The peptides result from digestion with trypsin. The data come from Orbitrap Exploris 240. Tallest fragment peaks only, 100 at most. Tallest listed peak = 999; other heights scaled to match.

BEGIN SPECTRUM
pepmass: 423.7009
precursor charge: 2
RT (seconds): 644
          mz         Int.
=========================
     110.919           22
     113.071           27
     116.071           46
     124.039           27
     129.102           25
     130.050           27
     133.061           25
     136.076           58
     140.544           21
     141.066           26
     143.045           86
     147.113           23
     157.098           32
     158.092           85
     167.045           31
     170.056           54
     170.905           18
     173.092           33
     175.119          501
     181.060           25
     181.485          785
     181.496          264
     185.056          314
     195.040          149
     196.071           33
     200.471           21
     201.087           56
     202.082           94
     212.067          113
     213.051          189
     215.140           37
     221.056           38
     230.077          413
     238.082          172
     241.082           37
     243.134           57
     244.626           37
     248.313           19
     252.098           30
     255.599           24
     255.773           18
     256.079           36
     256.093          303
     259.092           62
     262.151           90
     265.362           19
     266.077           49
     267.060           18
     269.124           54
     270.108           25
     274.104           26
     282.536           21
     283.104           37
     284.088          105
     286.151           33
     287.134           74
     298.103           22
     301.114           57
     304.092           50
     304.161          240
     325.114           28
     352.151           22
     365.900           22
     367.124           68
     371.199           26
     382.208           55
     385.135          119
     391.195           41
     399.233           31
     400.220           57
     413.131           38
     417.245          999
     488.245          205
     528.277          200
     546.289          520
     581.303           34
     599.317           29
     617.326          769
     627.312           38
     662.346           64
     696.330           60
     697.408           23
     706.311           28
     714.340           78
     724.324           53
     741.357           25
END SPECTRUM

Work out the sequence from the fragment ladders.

In neutral form, the 2+ precursor at m/z 423.7009 has a mass of 845.387 Da.

y-ion ladder, read starting at the C-terminus, from H2O plus a proton (19.018):
y1 175.119: +156.101 = R
y2 304.161: +129.042 = E
y3 417.245: +113.084 = L/I
y4 546.289: +129.044 = E
y5 617.326: +71.037 = A
Delta mass, final y ion to intact peptide (MH+): 229.07 = possibly D + N (order not shown)

b ions, from the N-terminus, starting at a proton (1.007):
b2 230.077: +229.070 = possibly D + N (order not shown)
b3 301.114: +71.037 = A

From these steps alone: <gap 229.070>AELER. Leu and Ile weigh the same, so both are written L.

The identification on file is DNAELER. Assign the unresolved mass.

The gap of 229.070 is DN, calculated 229.070.
Its calculated mass is 845.388 Da, and the precursor gives 845.387.

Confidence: confident
Explained peaks: 175.12 = y1, 304.16 = y2, 417.25 = y3, 546.29 = y4, 617.33 = y5, 230.08 = b2, 301.11 = b3, 158.09 = y1-NH3, 286.15 = y2-H2O, 287.13 = y2-NH3, 399.23 = y3-H2O, 400.22 = y3-NH3, 528.28 = y4-H2O, 599.32 = y5-H2O, 714.34 = y6-NH3, 212.07 = b2-H2O, 213.05 = b2-NH3, 283.10 = b3-H2O, 284.09 = b3-NH3, 413.13 = b4-NH3, 202.08 = a2, 173.09 = int AE-CO, 201.09 = int AE, 215.14 = int EL-CO, 243.13 = int EL